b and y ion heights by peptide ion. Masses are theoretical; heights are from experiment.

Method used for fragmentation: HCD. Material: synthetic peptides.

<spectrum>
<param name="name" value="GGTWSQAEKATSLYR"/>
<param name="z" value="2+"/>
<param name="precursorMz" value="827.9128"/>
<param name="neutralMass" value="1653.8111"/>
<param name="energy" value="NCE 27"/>
<peak_mz>175.119 216.098 338.182 402.177 451.266 489.209 538.298 583.812 617.268 627.328 639.346 688.305 710.383 720.367 770.891 799.402 817.348 838.478 945.442 967.521 1016.480 1038.558 1117.527 1166.616 1204.559 1253.648 1317.643 1439.728 1480.707</peak_mz>
<rel>27 17 16 11 9 10 22 17 8 65 41 14 79 76 34 10 14 70 7 75 16 100 7 55 4 83 4 9 7</rel>
<ann>"y1" "b3" "y2" "b4" "y3" "b5" "y4" "y10++" "b6" "y11++" "y5" "b7" "y6" "y12++" "y13++" "y14++" "b8" "y7" "b9" "y8" "b10" "y9" "b11" "y10" "b12" "y11" "b13" "y12" "b14"</ann>
</spectrum>

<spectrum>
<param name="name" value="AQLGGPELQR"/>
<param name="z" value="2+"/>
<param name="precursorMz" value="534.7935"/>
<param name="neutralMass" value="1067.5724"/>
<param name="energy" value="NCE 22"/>
<peak_mz>175.119 200.103 303.178 313.187 350.193 370.208 416.262 427.230 435.246 499.275 642.357 699.378 756.400 766.409 869.484 894.468</peak_mz>
<rel>4 100 4 29 2 7 3 6 25 6 14 16 67 1 72 1</rel>
<ann>"y1" "b2" "y2" "b3" "y6++" "b4" "y3" "b5" "y8++" "y9++" "y5" "y6" "y7" "b8" "y8" "b9"</ann>
</spectrum>

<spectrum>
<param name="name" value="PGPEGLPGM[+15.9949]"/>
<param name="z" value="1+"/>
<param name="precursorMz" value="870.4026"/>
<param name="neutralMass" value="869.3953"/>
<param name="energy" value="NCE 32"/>
<peak_mz>155.081 166.053 223.075 252.134 320.127 381.177 433.212 438.198 551.282 648.335 716.328</peak_mz>
<rel>7 8 5 4 55 45 5 29 100 7 9</rel>
<ann>"b2" "y1" "y2" "b3" "y3" "b4" "y4" "b5" "b6" "b7" "y7"</ann>
</spectrum>

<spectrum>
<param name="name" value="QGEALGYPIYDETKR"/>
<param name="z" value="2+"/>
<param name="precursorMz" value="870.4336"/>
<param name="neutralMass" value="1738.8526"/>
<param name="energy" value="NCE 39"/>
<peak_mz>175.119 186.087 315.130 404.262 533.304 648.331 811.394 924.479 1021.531 1184.595 1241.616 1354.700 1425.737</peak_mz>
<rel>69 24 33 21 61 17 17 15 100 15 55 14 16</rel>
<ann>"y1" "b2" "b3" "y3" "y4" "y5" "y6" "y7" "y8" "y9" "y10" "y11" "y12"</ann>
</spectrum>